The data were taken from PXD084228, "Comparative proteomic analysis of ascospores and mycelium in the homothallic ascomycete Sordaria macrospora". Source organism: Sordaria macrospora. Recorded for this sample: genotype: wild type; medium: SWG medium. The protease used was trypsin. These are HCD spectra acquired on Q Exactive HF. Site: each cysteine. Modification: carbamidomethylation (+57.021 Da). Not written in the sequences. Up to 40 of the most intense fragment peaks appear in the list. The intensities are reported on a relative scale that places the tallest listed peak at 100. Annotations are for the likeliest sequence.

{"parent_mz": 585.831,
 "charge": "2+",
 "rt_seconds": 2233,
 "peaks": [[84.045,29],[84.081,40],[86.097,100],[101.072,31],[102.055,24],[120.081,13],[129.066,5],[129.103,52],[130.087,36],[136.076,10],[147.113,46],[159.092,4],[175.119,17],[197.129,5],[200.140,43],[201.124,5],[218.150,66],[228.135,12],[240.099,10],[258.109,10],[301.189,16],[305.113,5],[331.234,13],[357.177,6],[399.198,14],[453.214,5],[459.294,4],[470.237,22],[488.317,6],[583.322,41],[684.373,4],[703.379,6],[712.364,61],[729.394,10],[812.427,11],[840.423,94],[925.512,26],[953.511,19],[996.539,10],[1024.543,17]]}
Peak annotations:
| m/z | ion |
|---|---|
| 147.113 | y1 |
| 218.150 | y2 |
| 331.234 | y3 |
| 459.294 | y4 |
| 399.198 | b3 |
| 470.237 | b4 |
| 583.322 | b5 |
| 712.364 | b6 |
| 840.423 | b7 |
| 953.511 | b8 |
| 1024.543 | b9 |
| 129.103 | y1-H2O |
| 130.087 | y1-NH3 |
| 200.140 | y2-H2O |
| 201.124 | y2-NH3 |
| 453.214 | b4-NH3 |
| 684.373 | a6 |
| 812.427 | a7 |
| 925.512 | a8 |
| 240.099 | int(EQ-H2O) |
| 258.109 | int(EQ) |
| 84.045 | imm E-H2O |
| 84.081 | imm K-NH3 |
| 86.097 | imm L/I |
| 101.072 | imm Q |
| 102.055 | imm E |
Likeliest peptide: [Formyl]-RVDALEQIAK
Confidence: very likely
PTMs: formylation on the N-terminus; Molecular formula: C50H87N15O17; Monoisotopic mass: 1169.6404 Da; Matched intensity: 87%; Cleavages seen: 7 of 9; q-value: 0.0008; Protein match: Oxidoreductase (SMACR_03789, A0A8S9A365); Observed mass: 1169.647 Da; Stretches of unproven order: R1-D3